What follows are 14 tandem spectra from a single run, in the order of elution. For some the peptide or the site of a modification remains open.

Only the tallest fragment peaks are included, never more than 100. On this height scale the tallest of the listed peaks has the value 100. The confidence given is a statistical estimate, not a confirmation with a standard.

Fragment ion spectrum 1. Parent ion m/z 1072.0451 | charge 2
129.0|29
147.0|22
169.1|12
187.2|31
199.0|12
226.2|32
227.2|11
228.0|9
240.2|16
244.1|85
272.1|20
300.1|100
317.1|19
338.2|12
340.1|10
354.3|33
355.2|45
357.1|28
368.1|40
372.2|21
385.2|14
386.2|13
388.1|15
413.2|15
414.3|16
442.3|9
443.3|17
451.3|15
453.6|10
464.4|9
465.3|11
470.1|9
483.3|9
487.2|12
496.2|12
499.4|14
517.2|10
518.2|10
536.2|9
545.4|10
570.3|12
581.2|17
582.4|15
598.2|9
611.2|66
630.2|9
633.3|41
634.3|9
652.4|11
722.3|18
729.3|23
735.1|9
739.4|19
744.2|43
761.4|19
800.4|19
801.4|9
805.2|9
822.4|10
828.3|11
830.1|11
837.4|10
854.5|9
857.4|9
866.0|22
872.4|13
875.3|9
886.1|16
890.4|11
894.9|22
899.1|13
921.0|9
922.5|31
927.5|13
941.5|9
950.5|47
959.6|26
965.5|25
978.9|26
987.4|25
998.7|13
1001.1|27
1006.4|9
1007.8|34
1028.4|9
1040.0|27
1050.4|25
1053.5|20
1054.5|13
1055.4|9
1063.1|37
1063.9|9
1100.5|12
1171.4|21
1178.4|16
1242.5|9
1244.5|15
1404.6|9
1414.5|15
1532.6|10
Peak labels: {"147.0": "y1+", "244.1": "y2+", "372.2": "y3+", "443.3": "y4+", "611.2": "y6+", "739.4": "y7+", "890.4": "y8+", "987.4": "y9+", "1244.5": "y11+", "1414.5": "y13+", "837.4": "y16++", "866.0": "y17++", "922.5": "y18++", "978.9": "y19++", "187.2": "b2+", "300.1": "b3+", "413.2": "b4+", "470.1": "b5+", "729.3": "b8+", "800.4": "b9+", "1028.4": "b11+", "1404.6": "b14+", "1532.6": "b15+", "950.5": "b19++", "226.2": "y2-H2O+", "354.3": "y3-H2O+", "355.2": "y3-NH3+", "872.4": "y8-H2O+", "169.1": "b2-H2O+", "272.1": "a3+", "385.2": "a4+", "442.3": "a5+", "630.2": "a7+", "1063.1": "p-H2O++", "801.4": "b9+ iso1"}
Leading candidate: GEILGGMAAVEQPEKPAAQPK and a sodium ion in place of a proton (+21.982 Da), position not fixed by the fragments
Estimated probability: 0.90

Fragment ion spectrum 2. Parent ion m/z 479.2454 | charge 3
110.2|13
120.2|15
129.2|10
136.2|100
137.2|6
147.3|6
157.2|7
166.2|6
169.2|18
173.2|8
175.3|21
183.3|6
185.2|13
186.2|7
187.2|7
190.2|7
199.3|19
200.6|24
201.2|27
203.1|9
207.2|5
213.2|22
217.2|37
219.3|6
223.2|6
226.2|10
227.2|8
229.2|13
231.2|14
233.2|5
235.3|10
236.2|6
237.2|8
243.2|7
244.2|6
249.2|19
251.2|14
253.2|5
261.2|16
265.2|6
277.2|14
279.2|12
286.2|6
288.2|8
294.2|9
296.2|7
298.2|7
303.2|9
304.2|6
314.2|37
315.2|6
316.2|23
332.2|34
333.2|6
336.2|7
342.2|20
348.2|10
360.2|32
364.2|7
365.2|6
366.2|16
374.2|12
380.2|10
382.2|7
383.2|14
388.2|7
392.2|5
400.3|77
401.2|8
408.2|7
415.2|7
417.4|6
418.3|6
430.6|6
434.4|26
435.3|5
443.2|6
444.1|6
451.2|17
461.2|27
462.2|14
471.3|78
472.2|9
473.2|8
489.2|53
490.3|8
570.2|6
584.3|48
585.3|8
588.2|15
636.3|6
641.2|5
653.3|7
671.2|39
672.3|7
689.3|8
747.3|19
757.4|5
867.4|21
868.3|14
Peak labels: {"175.3": "y1+", "303.2": "y2+", "400.3": "y3+", "200.6": "y3++", "471.3": "y4+", "584.3": "y5+", "747.3": "y6+", "374.2": "y6++", "213.2": "b2+", "360.2": "b3+", "489.2": "b4+", "588.2": "b5+", "689.3": "b6+", "286.2": "y2-NH3+", "382.2": "y3-H2O+", "383.2": "y3-NH3+", "342.2": "b3-H2O+", "570.2": "b5-H2O+", "332.2": "a3+", "461.2": "a4+", "120.2": "immonium F", "136.2": "immonium Y", "401.2": "y3+ iso1", "472.2": "y4+ iso1", "490.3": "b4+ iso1", "585.3": "y5+ iso1"}
Leading candidate: (+26)-EGFEVTYLAPQR
Estimated probability: 0.80

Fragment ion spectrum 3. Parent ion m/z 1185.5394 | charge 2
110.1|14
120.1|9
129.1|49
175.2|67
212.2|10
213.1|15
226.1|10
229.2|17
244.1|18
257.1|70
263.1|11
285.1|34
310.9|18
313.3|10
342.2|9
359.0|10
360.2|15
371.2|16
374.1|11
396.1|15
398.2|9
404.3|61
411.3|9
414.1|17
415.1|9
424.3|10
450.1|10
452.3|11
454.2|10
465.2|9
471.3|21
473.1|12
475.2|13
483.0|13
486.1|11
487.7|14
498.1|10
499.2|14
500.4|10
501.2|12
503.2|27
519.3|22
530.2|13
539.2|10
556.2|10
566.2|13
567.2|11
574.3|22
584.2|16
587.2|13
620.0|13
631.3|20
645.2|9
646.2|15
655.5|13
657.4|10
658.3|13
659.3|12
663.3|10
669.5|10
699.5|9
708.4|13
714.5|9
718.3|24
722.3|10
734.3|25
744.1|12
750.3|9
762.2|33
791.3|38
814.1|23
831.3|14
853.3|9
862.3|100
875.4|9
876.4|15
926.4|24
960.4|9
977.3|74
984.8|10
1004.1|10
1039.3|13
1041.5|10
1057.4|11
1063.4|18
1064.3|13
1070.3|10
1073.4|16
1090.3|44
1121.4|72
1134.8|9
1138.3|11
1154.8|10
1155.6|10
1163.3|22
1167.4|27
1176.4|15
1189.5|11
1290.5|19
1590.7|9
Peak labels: {"175.2": "y1+", "503.2": "y4+", "631.3": "y5+", "791.3": "y6+", "862.3": "y7+", "977.3": "y8+", "1090.3": "y9+", "1189.5": "y10+", "1290.5": "y11+", "926.4": "y16++", "257.1": "b2+", "519.3": "b4+", "762.2": "b6+", "876.4": "b7+", "486.1": "y4-NH3+", "960.4": "y8-NH3+", "1073.4": "y9-NH3+", "1590.7": "y14-H2O+", "501.2": "b4-H2O+", "1063.4": "b9-NH3+", "229.2": "a2+", "734.3": "a6+", "404.3": "y3+ or b3+", "1176.4": "p-H2O++", "120.1": "immonium F", "1064.3": "b9-NH3+ iso1"}
Leading candidate: (+26)-TEFDKDNGFTVLDAC(cam)QVNDR
Estimated probability: 0.60

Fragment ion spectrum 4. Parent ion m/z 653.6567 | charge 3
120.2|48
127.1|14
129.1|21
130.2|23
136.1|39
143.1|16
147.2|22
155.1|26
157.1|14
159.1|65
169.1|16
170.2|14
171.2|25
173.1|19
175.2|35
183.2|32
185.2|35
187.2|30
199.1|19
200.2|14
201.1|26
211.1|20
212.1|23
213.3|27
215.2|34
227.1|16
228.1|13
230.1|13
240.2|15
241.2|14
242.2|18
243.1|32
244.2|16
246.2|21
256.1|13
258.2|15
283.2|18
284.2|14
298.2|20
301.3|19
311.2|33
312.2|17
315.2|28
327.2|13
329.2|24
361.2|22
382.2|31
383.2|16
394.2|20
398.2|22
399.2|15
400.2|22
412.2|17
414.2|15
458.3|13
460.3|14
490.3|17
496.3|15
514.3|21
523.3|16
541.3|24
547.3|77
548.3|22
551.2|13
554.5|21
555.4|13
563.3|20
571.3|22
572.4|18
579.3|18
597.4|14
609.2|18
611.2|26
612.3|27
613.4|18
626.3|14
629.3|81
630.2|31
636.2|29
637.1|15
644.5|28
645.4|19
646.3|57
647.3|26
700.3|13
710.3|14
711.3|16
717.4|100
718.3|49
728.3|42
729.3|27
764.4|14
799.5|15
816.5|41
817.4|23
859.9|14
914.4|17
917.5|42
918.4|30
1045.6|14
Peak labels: {"175.2": "y1+", "361.2": "y3+", "490.3": "y4+", "547.3": "y5+", "646.3": "y6+", "717.4": "y7+", "816.5": "y8+", "917.5": "y9+", "1045.6": "y10+", "523.3": "y10++", "155.1": "b2+", "242.2": "b3+", "329.2": "b4+", "400.2": "b5+", "629.3": "b7+", "728.3": "b8+", "914.4": "b9+", "157.1": "y1-H2O+", "256.1": "y2-H2O+", "382.2": "b5-H2O+", "611.2": "b7-H2O+", "711.3": "b8-NH3+", "514.3": "b6+ or y10-H2O++", "700.3": "y7-NH3+ or a8+", "159.1": "immonium W", "548.3": "y5+ iso1", "630.2": "b7+ iso1", "647.3": "y6+ iso1", "718.3": "y7+ iso1", "817.4": "y8+ iso1", "918.4": "y9+ iso1"}
Leading candidate: (+26)-AGSSANDVWQTVAVGESVR
Estimated probability: 0.75

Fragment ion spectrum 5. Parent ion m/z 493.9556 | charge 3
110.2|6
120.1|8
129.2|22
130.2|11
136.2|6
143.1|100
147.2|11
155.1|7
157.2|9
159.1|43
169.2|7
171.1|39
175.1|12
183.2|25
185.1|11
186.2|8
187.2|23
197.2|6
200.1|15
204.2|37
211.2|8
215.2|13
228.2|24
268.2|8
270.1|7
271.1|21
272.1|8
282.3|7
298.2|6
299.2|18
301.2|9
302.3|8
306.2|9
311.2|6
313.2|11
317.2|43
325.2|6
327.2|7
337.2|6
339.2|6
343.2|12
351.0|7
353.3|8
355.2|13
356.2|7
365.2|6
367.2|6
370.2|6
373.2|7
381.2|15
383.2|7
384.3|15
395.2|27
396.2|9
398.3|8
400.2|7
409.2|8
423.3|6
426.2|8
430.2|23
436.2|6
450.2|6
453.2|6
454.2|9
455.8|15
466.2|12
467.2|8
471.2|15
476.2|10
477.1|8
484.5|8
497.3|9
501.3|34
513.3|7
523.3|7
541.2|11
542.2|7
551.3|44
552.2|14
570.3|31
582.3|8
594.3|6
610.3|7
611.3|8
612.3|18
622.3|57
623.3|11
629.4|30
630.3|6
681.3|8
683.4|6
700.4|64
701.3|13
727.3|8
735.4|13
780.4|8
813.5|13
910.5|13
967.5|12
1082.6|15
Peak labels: {"147.2": "y1+", "204.2": "y2+", "317.2": "y3+", "159.1": "y3++", "430.2": "y4+", "501.3": "y5+", "629.4": "y6+", "700.4": "y7+", "813.5": "y8+", "910.5": "y9+", "455.8": "y9++", "967.5": "y10+", "484.5": "y10++", "1082.6": "y11+", "171.1": "b2+", "228.2": "b3+", "299.2": "b4+", "398.3": "b5+", "513.3": "b6+", "570.3": "b7+", "780.4": "b9+", "426.2": "b10++", "582.3": "b13++", "129.2": "y1-H2O+", "187.2": "y2-NH3+", "143.1": "a2+", "200.1": "a3+", "271.1": "a4+", "370.2": "a5+", "630.3": "y6+ iso1", "701.3": "y7+ iso1"}
Leading candidate: AVGAVN(deam)GPIAQAILGK
Estimated probability: 0.98
Molecular formula: C66H114N18O20

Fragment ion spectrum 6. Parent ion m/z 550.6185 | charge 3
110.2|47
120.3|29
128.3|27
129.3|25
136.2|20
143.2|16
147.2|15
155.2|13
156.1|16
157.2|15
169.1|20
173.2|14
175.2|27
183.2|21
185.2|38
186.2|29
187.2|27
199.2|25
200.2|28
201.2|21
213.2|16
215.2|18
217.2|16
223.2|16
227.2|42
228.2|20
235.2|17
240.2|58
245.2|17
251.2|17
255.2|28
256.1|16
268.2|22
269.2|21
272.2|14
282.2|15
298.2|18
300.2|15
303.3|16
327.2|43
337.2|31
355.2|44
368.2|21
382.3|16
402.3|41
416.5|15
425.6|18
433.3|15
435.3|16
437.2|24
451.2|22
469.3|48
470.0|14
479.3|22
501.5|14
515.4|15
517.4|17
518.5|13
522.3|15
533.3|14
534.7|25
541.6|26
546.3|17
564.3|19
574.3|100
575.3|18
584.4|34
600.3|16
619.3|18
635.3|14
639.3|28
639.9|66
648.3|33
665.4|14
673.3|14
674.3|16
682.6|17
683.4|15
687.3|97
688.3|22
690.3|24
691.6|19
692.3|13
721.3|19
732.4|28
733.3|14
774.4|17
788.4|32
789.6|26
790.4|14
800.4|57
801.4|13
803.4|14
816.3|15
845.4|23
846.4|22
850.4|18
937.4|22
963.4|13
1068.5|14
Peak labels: {"175.2": "y1+", "303.3": "y3+", "402.3": "y4+", "517.4": "y5+", "574.3": "y6+", "687.3": "y7+", "800.4": "y8+", "469.3": "y9++", "1068.5": "y10+", "534.7": "y10++", "584.4": "y11++", "639.9": "y12++", "850.4": "b8+", "169.1": "b2-NH3+", "268.2": "b3-NH3+", "355.2": "b4-NH3+", "564.3": "b6-H2O+", "674.3": "b13++ or y13-H2O++", "110.2": "immonium H", "575.3": "y6+ iso1", "688.3": "y7+ iso1", "801.4": "y8+ iso1"}
Leading candidate: ANVSQ(-nh3)VMHIIGDVAGR
Estimated probability: 0.40
Other contenders: AN(-nh3)VSQVMHIIGDVAGR [0.25]

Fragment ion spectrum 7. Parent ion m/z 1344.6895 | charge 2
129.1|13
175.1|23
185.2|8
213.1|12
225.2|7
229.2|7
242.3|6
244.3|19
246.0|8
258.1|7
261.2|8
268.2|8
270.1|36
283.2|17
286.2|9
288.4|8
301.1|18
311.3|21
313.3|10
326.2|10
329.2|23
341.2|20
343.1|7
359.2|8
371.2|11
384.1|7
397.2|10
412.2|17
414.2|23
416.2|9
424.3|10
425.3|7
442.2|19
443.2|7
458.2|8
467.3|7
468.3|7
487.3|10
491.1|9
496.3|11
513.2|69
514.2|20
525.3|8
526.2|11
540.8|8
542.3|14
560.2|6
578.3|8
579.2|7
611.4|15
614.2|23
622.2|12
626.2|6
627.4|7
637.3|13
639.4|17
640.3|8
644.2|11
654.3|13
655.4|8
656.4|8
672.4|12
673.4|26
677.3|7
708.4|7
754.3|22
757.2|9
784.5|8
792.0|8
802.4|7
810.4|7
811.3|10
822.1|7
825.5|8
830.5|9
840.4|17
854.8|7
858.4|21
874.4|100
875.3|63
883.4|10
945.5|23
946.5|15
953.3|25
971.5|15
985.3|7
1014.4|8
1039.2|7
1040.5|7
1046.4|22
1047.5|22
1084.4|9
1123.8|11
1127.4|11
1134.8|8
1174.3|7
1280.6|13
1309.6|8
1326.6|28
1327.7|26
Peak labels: {"175.1": "y1+", "359.2": "y3+", "416.2": "y4+", "513.2": "y5+", "614.2": "y6+", "874.4": "y8+", "945.5": "y9+", "270.1": "b3+", "341.2": "b4+", "442.2": "b5+", "496.3": "y5-NH3+", "424.3": "b5-H2O+", "578.3": "b7-H2O+", "129.1": "a2+", "414.2": "a5+", "825.5": "a10+", "1046.4": "y10+ or y20++", "443.2": "b5+ iso1", "514.2": "y5+ iso1", "875.3": "y8+ iso1", "946.5": "y9+ iso1"}
Leading candidate: GVIATPGGVTNLDAM(ox)DITAPYTPGALR as its M+1 isotope
Estimated probability: 0.90
Molecular formula: C117H191N31O39S

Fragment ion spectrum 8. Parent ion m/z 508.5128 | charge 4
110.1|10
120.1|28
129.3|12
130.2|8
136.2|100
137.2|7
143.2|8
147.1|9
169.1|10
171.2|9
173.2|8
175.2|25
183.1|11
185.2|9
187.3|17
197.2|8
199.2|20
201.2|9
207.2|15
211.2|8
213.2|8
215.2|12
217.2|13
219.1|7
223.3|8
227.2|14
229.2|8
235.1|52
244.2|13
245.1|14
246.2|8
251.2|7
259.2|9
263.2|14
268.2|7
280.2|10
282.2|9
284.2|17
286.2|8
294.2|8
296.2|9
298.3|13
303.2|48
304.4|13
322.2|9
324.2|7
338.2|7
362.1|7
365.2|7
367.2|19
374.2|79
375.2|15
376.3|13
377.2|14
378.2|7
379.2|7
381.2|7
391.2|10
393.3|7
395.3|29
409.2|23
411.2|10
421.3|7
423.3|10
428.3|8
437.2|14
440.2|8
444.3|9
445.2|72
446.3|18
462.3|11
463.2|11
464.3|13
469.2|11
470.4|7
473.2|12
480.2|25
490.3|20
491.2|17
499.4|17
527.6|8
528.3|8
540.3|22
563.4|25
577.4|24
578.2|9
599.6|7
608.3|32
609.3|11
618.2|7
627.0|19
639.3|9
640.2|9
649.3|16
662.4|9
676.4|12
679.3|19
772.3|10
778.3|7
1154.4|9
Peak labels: {"175.2": "y1+", "303.2": "y3+", "374.2": "y4+", "445.2": "y5+", "223.3": "y5++", "608.3": "y6+", "679.3": "y7+", "778.3": "y8+", "263.2": "b2+", "464.3": "b8++", "229.2": "y2-NH3+", "286.2": "y3-NH3+", "428.3": "y5-NH3+", "772.3": "b7-H2O+", "235.1": "a2+", "110.1": "immonium H", "120.1": "immonium F", "136.2": "immonium Y", "375.2": "y4+ iso1", "446.3": "y5+ iso1", "609.3": "y6+ iso1"}
Leading candidate: DFN(deam)EALVHQVVVAYAAGAR
Estimated probability: 0.80
Other contenders: DFNEALVHQ(deam)VVVAYAAGAR [0.10]

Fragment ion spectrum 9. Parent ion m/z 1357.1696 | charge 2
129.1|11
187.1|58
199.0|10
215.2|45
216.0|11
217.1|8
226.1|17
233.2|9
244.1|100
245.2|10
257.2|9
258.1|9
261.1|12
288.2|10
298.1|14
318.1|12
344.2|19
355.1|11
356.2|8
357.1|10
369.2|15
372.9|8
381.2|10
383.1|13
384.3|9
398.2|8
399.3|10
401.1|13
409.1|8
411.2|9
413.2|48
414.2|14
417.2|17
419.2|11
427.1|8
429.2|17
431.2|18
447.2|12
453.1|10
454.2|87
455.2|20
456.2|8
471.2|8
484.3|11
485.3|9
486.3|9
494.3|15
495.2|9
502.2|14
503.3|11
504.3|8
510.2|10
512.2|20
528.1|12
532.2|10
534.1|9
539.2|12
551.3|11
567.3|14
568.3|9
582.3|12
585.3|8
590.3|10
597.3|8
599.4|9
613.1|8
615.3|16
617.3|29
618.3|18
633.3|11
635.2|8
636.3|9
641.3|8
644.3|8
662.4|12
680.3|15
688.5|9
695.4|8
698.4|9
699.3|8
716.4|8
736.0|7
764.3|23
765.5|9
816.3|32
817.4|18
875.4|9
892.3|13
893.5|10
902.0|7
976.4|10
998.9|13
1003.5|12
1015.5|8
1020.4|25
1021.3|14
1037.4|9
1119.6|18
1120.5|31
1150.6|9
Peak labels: {"244.1": "y2+", "357.1": "y3+", "454.2": "y4+", "617.3": "y5+", "764.3": "y6+", "1020.4": "y8+", "1119.6": "y9+", "215.2": "b2+", "344.2": "b3+", "431.2": "b4+", "976.4": "b9+", "226.1": "y2-H2O+", "875.4": "y7-NH3+", "1003.5": "y8-NH3+", "413.2": "b4-H2O+", "512.2": "b5-H2O+", "641.3": "b6-H2O+", "698.4": "b7-H2O+", "1015.5": "b10-H2O+", "187.1": "a2+", "502.2": "a5+", "414.2": "b4-H2O+ iso1", "455.2": "y4+ iso1", "765.5": "y6+ iso1", "1021.3": "y8+ iso1"}
Leading candidate: TIESVEGPYGEEGMIVQQFYPLPK as its M+2 isotope
Estimated probability: 0.98
Molecular formula: C124H187N27O39S

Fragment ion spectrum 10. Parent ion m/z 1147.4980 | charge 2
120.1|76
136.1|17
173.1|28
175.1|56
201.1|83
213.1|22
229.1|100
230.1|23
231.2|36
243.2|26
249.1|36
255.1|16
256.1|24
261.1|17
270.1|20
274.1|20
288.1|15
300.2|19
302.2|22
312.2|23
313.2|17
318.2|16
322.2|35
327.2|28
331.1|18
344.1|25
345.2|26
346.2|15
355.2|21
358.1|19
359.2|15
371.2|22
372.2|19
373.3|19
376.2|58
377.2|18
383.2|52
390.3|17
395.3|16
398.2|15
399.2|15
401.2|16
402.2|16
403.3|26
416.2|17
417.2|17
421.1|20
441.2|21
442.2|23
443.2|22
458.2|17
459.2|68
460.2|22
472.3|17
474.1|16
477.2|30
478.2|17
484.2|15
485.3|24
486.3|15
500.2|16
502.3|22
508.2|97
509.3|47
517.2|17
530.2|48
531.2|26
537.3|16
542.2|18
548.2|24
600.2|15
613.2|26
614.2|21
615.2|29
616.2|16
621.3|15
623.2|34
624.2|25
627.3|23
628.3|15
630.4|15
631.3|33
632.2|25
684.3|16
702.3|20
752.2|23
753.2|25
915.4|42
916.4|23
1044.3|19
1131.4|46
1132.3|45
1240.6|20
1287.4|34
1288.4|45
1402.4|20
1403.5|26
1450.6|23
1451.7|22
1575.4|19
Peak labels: {"175.1": "y1+", "322.2": "y2+", "508.2": "y3+", "623.2": "y4+", "752.2": "y5+", "915.4": "y6+", "1044.3": "y7+", "1131.4": "y8+", "1287.4": "y10+", "1402.4": "y11+", "229.1": "b2+", "376.2": "b3+", "477.2": "b4+", "548.2": "b5+", "358.1": "b3-H2O+", "459.2": "b4-H2O+", "530.2": "b5-H2O+", "631.3": "b6-H2O+", "702.3": "b7-H2O+", "201.1": "a2+", "621.3": "a6+", "120.1": "immonium F", "136.1": "immonium Y", "377.2": "b3+ iso1", "460.2": "b4-H2O+ iso1", "916.4": "y6+ iso1"}
Leading candidate: DLFTATAGDN(deam)GVSEYEDWFR
Estimated probability: 0.90
Molecular formula: C102H140N24O37

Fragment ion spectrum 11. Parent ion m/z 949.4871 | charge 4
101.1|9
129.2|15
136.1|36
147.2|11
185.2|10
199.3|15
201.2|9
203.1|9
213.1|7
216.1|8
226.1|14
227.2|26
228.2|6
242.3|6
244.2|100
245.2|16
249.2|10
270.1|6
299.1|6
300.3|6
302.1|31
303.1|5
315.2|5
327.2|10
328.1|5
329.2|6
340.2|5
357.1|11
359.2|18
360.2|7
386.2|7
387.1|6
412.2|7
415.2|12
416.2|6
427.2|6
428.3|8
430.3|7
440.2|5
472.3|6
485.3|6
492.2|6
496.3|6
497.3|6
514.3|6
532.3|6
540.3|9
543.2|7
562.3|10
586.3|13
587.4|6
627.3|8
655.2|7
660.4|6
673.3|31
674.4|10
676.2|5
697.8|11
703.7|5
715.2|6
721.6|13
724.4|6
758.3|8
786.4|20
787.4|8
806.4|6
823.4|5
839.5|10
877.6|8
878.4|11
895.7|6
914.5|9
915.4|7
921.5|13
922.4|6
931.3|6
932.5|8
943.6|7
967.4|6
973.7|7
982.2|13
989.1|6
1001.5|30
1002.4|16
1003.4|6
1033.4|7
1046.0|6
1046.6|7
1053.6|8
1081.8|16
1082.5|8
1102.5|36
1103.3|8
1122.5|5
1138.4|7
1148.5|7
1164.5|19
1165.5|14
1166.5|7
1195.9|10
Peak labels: {"147.2": "y1+", "244.2": "y2+", "359.2": "y3+", "472.3": "y4+", "586.3": "y5+", "673.3": "y6+", "786.4": "y7+", "914.5": "y8+", "1001.5": "y9+", "1164.5": "y10+", "1122.5": "y20++", "203.1": "b2+", "302.1": "b3+", "415.2": "b4+", "562.3": "b5+", "676.2": "b6+", "823.4": "b7+", "627.3": "b11++", "982.2": "b17++", "1046.0": "b18++", "697.8": "b18+++", "1081.8": "b19++", "721.6": "b19+++", "1195.9": "b21++", "226.1": "y2-H2O+", "227.2": "y2-NH3+", "806.4": "b7-NH3+", "136.1": "immonium Y", "587.4": "y5+ iso1", "674.4": "y6+ iso1", "787.4": "y7+ iso1", "1002.4": "y9+ iso1", "1165.5": "y10+ iso1"}
Leading candidate: SDVLFNFNKSTLK(cam)PEGQQALDQLYSQLSNLDPK
Estimated probability: 0.55
Other contenders: SDVLFNFNK(cam)STLKPEGQQALDQLYSQLSNLDPK [0.10]

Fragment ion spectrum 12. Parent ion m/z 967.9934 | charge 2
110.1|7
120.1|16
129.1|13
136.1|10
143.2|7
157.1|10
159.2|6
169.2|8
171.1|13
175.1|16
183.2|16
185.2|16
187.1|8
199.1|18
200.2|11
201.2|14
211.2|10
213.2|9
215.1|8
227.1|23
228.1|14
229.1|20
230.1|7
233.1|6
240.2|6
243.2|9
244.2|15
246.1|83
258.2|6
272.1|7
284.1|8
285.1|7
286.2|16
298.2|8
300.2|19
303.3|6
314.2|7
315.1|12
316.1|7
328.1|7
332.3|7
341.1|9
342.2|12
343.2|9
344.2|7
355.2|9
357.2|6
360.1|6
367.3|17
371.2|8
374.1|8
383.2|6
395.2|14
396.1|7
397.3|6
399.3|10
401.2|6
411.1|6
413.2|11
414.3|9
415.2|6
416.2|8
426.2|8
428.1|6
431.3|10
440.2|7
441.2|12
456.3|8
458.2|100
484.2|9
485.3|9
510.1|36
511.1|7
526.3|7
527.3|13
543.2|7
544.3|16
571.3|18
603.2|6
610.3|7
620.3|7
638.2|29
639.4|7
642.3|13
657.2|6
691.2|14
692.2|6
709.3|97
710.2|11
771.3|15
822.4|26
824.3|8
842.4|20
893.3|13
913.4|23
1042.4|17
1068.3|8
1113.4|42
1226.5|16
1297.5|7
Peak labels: {"175.1": "y1+", "246.1": "y2+", "458.2": "y4+", "571.3": "y5+", "642.3": "y6+", "771.3": "y7+", "842.4": "y8+", "913.4": "y9+", "1042.4": "y10+", "1113.4": "y11+", "1226.5": "y12+", "243.2": "b2+", "300.2": "b3+", "413.2": "b4+", "510.1": "b5+", "638.2": "b6+", "709.3": "b7+", "822.4": "b8+", "893.3": "b9+", "157.1": "y1-H2O+", "440.2": "y4-H2O+", "395.2": "b4-H2O+", "620.3": "b6-H2O+", "691.2": "b7-H2O+", "215.1": "a2+", "272.1": "a3+", "610.3": "a6+", "511.1": "b5+ iso1", "639.4": "b6+ iso1", "710.2": "b7+ iso1"}
Leading candidate: ELGLD(-h2o)QAIAEAAEAIPDAR
Estimated probability: 0.85
Molecular formula: C83H135N23O30

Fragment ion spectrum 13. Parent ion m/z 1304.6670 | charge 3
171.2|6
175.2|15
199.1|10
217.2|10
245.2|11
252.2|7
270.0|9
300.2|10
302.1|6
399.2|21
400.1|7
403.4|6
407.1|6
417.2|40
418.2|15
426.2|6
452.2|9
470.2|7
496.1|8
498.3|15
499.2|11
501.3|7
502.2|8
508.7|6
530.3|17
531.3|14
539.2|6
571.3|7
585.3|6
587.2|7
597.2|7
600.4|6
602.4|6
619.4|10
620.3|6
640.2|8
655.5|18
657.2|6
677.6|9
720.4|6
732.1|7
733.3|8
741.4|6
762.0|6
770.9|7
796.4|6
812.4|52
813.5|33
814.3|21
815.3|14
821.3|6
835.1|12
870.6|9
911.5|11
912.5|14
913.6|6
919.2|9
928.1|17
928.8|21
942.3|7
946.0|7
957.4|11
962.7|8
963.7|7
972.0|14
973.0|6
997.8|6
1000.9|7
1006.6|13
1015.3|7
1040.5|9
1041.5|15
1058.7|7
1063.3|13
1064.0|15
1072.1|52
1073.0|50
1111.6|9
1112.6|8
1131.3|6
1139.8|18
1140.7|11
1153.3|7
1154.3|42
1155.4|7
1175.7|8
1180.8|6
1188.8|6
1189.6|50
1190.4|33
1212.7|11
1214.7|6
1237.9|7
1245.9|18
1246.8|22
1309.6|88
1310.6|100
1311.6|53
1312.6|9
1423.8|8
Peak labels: {"175.2": "y1+", "501.3": "y4+", "602.4": "y5+", "812.4": "y7+", "911.5": "y8+", "1040.5": "y9+", "1111.6": "y10+", "1212.7": "y11+", "1309.6": "y12+", "655.5": "y12++", "245.2": "b2+", "302.1": "b3+", "417.2": "b4+", "530.3": "b5+", "835.1": "b14++", "870.6": "b15++", "928.1": "b16++", "1072.1": "b19++", "1245.9": "b22++", "1246.8": "b34+++", "399.2": "b4-H2O+", "796.4": "b7-H2O+", "217.2": "a2+", "400.1": "b4-H2O+ iso1", "418.2": "b4+ iso1", "813.5": "y7+ iso1", "1112.6": "y10+ iso1"}
Leading candidate: (+26)-FAGDLFHTRPLEEEADSSNYALIPTAEVPLTNLVR
Estimated probability: 0.85

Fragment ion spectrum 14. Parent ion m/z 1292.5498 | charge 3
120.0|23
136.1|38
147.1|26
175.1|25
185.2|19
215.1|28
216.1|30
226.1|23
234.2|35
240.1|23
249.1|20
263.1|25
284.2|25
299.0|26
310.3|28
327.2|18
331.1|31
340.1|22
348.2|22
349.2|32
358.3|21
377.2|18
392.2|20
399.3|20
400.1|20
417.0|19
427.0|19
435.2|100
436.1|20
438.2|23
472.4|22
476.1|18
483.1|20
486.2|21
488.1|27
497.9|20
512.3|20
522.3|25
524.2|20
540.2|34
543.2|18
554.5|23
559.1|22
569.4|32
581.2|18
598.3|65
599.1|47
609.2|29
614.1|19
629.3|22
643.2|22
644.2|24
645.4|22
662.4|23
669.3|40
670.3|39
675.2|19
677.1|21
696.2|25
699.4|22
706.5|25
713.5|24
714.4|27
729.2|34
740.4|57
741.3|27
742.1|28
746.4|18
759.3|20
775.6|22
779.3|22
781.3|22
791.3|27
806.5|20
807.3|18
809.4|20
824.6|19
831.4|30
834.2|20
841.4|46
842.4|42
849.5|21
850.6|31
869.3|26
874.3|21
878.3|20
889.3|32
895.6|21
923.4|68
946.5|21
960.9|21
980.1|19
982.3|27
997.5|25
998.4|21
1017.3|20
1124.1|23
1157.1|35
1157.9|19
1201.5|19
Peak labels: {"147.1": "y1+", "234.2": "y2+", "348.2": "y3+", "435.2": "y4+", "598.3": "y5+", "669.3": "y6+", "740.4": "y7+", "841.4": "y8+", "997.5": "y10+", "1201.5": "y12+", "609.2": "b5+", "696.2": "b6+", "809.4": "b7+", "923.4": "b8+", "713.5": "b13++", "216.1": "y2-H2O+", "331.1": "y3-NH3+", "226.1": "b2-NH3+", "340.1": "b3-H2O+", "215.1": "a2+", "581.2": "y5-NH3+ or a5+", "120.0": "immonium F", "136.1": "immonium Y", "436.1": "y4+ iso1", "741.3": "y7+ iso1"}
Leading candidate: NQDNHSINSQN(deam)GDGVGYTM(ox)AYEFDGFGVTAAYSNSK
Estimated probability: 0.90
Other contenders: NQDNHSINSQ(deam)NGDGVGYTM(ox)AYEFDGFGVTAAYSNSK [0.05]
Molecular formula: C164H235N45O63S

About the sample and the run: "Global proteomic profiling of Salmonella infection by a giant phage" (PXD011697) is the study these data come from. This sample is of Salmonella phage SPN3US origin. Cells pelleted, boiled in SDS buffer, separated on 12% SDS-PAGE, each lane cut into six slices, reduced (TCEP), alkylated (iodoacetamide), trypsin digested in gel; HPLC-ESI-MS/MS on Orbitrap Fusion Lumos. Experimental condition: material: cells; medium: M9CA medium with glucose. Protease: trypsin. Instrument of acquisition: Orbitrap Fusion Lumos. Expect fragment mass errors of up to 0.5 m/z.